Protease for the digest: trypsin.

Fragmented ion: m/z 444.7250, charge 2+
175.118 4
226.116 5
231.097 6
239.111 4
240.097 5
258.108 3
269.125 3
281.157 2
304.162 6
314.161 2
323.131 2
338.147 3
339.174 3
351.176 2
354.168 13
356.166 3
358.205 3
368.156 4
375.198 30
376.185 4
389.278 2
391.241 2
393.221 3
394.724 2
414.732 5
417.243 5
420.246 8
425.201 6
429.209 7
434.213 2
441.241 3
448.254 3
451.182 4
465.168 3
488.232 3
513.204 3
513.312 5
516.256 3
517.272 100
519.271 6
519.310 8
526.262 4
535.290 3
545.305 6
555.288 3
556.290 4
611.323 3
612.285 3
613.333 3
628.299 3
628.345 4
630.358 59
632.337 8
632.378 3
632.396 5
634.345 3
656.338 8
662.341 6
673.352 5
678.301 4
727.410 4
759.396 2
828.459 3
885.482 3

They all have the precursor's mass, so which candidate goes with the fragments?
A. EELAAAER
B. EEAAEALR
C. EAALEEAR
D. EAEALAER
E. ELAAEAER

A

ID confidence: 99%
Assignments: 175.118 = y1 | 231.097 = a2 | 304.162 = y2 | 354.168 = b3-H2O | 375.198 = y3 | 425.201 = b4-H2O | 429.209 = y4-NH3 | 517.272 = y5 | 613.333 = y6-NH3 | 630.358 = y6 | 759.396 = y7